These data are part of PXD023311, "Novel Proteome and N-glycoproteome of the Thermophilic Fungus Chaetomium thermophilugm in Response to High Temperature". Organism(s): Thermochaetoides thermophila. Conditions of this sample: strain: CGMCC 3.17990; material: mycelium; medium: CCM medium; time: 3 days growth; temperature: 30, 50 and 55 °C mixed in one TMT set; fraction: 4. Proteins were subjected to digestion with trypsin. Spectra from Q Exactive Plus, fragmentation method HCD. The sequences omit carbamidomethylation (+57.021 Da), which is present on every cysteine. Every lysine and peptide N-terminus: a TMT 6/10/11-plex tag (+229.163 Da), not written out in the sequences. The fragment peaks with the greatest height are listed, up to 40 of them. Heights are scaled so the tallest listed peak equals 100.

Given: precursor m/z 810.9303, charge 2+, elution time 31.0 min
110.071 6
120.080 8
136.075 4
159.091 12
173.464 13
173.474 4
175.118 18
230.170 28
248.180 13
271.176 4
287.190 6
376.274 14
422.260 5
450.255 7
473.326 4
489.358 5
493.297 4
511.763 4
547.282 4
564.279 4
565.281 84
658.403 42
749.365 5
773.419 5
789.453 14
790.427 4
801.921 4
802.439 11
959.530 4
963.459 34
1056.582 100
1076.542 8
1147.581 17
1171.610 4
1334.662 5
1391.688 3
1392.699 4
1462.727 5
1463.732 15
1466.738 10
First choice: GYDPSVDIAWLR
Confidence in the match: 0.99
Molecular formula: C72[13C]4H114N17[15N]O21 | Theoretical neutral mass: 1619.8510 Da | Error: -3.1 ppm | Cleavages seen: 9 of 11 | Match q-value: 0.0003 | Species: Chaetomium thermophilum | Measured neutral mass: 1619.846 Da
Peak assignments: 136.075 is Y immonium; 159.091 is W immonium; 175.118 is y1; 230.170 is intact tag; 271.176 is y2-NH3; 287.190 is b1; 422.260 is a2; 450.255 is b2; 565.281 is b3; 658.403 is y5; 749.365 is b5; 801.921 is precursor-H2O 2+; 959.530 is y8; 963.459 is b7; 1056.582 is y9; 1076.542 is b8; 1147.581 is b9; 1171.610 is y10; 1334.662 is y11